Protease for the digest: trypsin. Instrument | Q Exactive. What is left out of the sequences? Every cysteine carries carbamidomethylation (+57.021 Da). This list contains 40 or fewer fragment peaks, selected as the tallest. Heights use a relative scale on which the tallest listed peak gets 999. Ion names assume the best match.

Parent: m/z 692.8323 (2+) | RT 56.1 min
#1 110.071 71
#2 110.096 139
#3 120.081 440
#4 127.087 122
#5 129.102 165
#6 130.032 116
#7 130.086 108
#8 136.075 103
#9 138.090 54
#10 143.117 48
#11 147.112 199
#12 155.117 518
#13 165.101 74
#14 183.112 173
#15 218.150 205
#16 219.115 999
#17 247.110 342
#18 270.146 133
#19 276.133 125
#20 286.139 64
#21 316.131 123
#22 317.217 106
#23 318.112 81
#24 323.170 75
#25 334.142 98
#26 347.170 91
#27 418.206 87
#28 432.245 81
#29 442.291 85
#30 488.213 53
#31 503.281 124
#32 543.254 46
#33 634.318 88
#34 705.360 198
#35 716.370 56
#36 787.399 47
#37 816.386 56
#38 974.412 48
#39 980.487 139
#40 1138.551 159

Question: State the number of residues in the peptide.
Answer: The peptide has 13 residues.

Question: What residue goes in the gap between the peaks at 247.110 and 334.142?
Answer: The step is 87.032; serine (S) has residue mass 87.032 and matches it.

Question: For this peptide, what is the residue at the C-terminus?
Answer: Lysine, K.

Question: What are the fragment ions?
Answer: y1 at 147.112; y2 at 218.150; y3 at 317.217; y4 at 432.245; y5 at 503.281; y6 at 634.318; y7 at 705.360; y9 at 980.487; y11 at 1138.551; b2 at 247.110; b3 at 334.142; y1-18 at 129.102; y1-17 at 130.086; y8-17 at 816.386; b2-64 at 183.112; b3-64 at 270.146; b3-18 at 316.131; a2 at 219.115; FQ internal at 276.133; ADV internal at 286.139; MAD internal at 318.112; AFQ internal at 347.170; AFQA internal at 418.206; Imm-F at 120.081

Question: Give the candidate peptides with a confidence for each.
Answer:
- M(+15.99)VSAFQAMADVAK (99%)

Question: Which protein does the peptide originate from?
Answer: Probable sugar-binding periplasmic protein (HMPREF9195_00152, A0AA87NSF0, Treponema medium), residues 228 to 240.

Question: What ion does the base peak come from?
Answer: m/z 219.115 is due to a2, that is, the first 2 residues (MV), charge 1+, minus CO.